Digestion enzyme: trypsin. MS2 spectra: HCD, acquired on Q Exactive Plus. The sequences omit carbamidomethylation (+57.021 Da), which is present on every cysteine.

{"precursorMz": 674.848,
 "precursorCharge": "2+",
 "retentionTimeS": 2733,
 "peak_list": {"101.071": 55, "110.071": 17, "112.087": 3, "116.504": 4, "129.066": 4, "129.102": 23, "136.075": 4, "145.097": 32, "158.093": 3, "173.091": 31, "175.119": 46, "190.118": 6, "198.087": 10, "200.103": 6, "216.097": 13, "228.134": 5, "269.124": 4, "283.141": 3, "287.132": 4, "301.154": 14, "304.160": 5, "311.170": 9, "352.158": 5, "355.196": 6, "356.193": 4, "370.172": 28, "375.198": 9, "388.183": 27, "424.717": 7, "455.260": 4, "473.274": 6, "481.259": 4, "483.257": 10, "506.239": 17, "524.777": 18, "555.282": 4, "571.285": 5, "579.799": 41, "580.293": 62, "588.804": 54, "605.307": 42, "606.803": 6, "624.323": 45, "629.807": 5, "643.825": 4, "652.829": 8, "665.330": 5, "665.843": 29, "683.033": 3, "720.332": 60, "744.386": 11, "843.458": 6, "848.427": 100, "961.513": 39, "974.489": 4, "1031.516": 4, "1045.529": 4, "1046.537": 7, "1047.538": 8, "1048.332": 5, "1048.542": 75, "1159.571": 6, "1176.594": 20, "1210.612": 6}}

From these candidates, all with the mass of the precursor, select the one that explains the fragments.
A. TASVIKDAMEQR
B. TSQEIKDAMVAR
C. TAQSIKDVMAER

TAQSIKDVMAER, candidate C.

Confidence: very high
Peak labels:
  101.071 immonium Q
  112.087 immonium R-17
  145.097 a2
  158.093 y1-17
  173.091 b2
  175.119 y1
  198.087 QS-18 internal
  200.103 AQ internal
  216.097 QS internal
  283.141 b3-18
  287.132 y2-17
  301.154 b3
  304.160 y2
  352.158 y6-17^2
  370.172 b4-18
  375.198 y3
  388.183 b4
  424.717 y7^2
  481.259 y8^2
  483.257 b5-18
  506.239 y4
  524.777 y9^2
  579.799 y10-18^2
  580.293 y10-17^2
  588.804 y10^2
  605.307 y5
  624.323 y11^2
  665.843 precursor-18^2
  720.332 y6
  744.386 b7
  843.458 b8
  848.427 y7
  961.513 y8
  974.489 b9
  1031.516 y9-17
  1045.529 b10
  1048.542 y9
  1159.571 y10-17
  1176.594 y10